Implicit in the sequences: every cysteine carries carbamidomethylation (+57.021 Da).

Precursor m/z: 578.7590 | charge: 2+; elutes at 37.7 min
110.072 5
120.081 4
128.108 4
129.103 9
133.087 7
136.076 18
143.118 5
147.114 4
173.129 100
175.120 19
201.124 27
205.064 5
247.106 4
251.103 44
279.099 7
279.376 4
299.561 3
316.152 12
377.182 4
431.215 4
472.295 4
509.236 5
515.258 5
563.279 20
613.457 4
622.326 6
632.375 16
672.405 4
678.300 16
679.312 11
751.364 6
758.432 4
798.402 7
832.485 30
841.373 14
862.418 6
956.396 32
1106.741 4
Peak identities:
175.120  y1 +R
377.182  y3 +SD
563.279  y5 +SV
678.300  y6 +D
841.373  y7 +Y
956.396  y8 +D
201.124  b2 +SL
316.152  b3 +D
173.129  a2
251.103  internal DY-CO
279.099  internal DY
136.076  immonium Y
Proposed sequence: SLDYDSVSDR
Probability: 99%
Chemical formula: C47H73N13O21
Intensity explained: 65%
Backbone bonds with an ion: 6 of 9
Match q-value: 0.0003
Source protein: Low-density lipoprotein receptor-related protein 2 (LRP2, P98164)
Protein positions: 2423-2432
Observed mass: 1155.503 Da
Specificity: one end was not made by the enzyme
Order not shown by the fragments: S1-L2, S6-V7, S8-D9

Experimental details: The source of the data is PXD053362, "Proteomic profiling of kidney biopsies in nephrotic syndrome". Source species: Homo sapiens. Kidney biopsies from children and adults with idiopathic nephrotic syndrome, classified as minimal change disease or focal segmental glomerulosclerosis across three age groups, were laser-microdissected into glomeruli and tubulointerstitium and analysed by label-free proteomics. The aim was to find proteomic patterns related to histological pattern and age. Experimental condition: material: laser-microdissected kidney biopsy tissue (FFPE); clinical group: idiopathic nephrotic syndrome. The protease used was trypsin. Which instrument and fragmentation? Orbitrap Exploris 480 and HCD.